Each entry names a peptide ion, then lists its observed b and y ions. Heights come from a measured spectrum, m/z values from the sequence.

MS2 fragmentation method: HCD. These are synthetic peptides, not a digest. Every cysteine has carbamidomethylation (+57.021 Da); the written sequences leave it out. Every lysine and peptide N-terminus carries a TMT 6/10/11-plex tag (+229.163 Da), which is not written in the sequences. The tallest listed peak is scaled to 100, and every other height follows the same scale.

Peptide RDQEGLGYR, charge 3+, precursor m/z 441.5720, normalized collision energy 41
- 175.119 (rel. 100.0) [y1]
- 193.639 (rel. 12.0) [b1^2+]
- 251.153 (rel. 24.0) [b2^2+]
- 338.182 (rel. 6.0) [y2]
- 379.703 (rel. 6.0) [b4^2+]
- 386.271 (rel. 6.0) [b1]
- 395.204 (rel. 42.0) [y3]
- 408.214 (rel. 17.0) [b5^2+]
- 464.756 (rel. 10.0) [b6^2+]
- 493.267 (rel. 16.0) [b7^2+]
- 501.298 (rel. 31.0) [b2]
- 508.288 (rel. 9.0) [y4]
- 565.309 (rel. 45.0) [y5]
- 694.352 (rel. 9.0) [y6]
- 815.421 (rel. 7.0) [b5]
- 822.410 (rel. 10.0) [y7]
- 937.437 (rel. 6.0) [y8]

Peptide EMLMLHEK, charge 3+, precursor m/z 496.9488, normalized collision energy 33
- 321.692 (rel. 87.7) [y3^2+]
- 359.213 (rel. 5.3) [b1]
- 376.276 (rel. 43.8) [y1]
- 378.234 (rel. 10.5) [y4^2+]
- 443.755 (rel. 3.5) [y5^2+]
- 490.253 (rel. 17.5) [b2]
- 492.764 (rel. 17.5) [b6^2+]
- 505.318 (rel. 100.0) [y2]
- 557.285 (rel. 8.8) [b7^2+]
- 565.817 (rel. 1.8) [y7^2+]
- 603.337 (rel. 47.4) [b3]
- 642.377 (rel. 40.4) [y3]
- 734.378 (rel. 61.4) [b4]
- 755.461 (rel. 7.0) [y4]
- 847.462 (rel. 36.8) [b5]

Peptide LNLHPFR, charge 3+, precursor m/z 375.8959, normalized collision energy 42
- 175.119 (rel. 50.0) [y1]
- 210.124 (rel. 3.0) [y3^2+]
- 322.187 (rel. 19.0) [y2]
- 343.254 (rel. 55.0) [b1]
- 419.240 (rel. 43.0) [y3]
- 457.297 (rel. 100.0) [b2]
- 556.299 (rel. 3.0) [y4]
- 570.381 (rel. 6.0) [b3]

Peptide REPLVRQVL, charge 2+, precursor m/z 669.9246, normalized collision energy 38
- 132.102 (rel. 9.0) [y1]
- 231.170 (rel. 8.0) [y2]
- 363.229 (rel. 6.0) [b4^2+]
- 386.271 (rel. 62.0) [b1]
- 412.763 (rel. 11.0) [b5^2+]
- 490.814 (rel. 87.0) [b6^2+]
- 515.314 (rel. 47.0) [b2]
- 554.843 (rel. 44.0) [b7^2+]
- 604.377 (rel. 42.0) [b8^2+]
- 614.398 (rel. 7.0) [y5]
- 725.451 (rel. 8.0) [b4]
- 824.519 (rel. 100.0) [b5]
- 953.578 (rel. 43.0) [y8]

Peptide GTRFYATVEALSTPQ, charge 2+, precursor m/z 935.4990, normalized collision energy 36
- 147.076 (rel. 25.0) [y1]
- 244.129 (rel. 100.0) [y2]
- 345.177 (rel. 7.0) [y3]
- 513.782 (rel. 4.0) [b7^2+]
- 544.340 (rel. 2.0) [b3]
- 563.316 (rel. 9.0) [b8^2+]
- 627.838 (rel. 63.0) [b9^2+]
- 663.356 (rel. 60.0) [b10^2+]
- 719.898 (rel. 21.0) [b11^2+]
- 763.414 (rel. 10.0) [b12^2+]
- 813.938 (rel. 1.0) [b13^2+]
- 925.509 (rel. 1.0) [b6]
- 1026.557 (rel. 2.0) [b7]
- 1125.625 (rel. 3.0) [b8]
- 1254.668 (rel. 13.0) [b9]
- 1325.705 (rel. 9.0) [b10]
- 1438.789 (rel. 4.0) [b11]
- 1525.821 (rel. 3.0) [b12]
- 1626.869 (rel. 2.0) [b13]

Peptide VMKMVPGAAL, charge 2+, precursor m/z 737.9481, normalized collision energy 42
- 132.102 (rel. 11.5) [y1]
- 203.139 (rel. 13.1) [y2]
- 274.176 (rel. 1.6) [y3]
- 329.239 (rel. 52.5) [b1]
- 331.198 (rel. 1.6) [y4]
- 428.250 (rel. 24.6) [y5]
- 460.279 (rel. 34.4) [b2]
- 524.327 (rel. 100.0) [b5^2+]
- 527.319 (rel. 1.6) [y6]
- 572.853 (rel. 3.3) [b6^2+]
- 601.364 (rel. 45.9) [b7^2+]
- 636.882 (rel. 16.4) [b8^2+]
- 672.401 (rel. 3.3) [b9^2+]
- 817.537 (rel. 37.7) [b3]
- 948.578 (rel. 24.6) [b4]
- 1047.646 (rel. 9.8) [b5]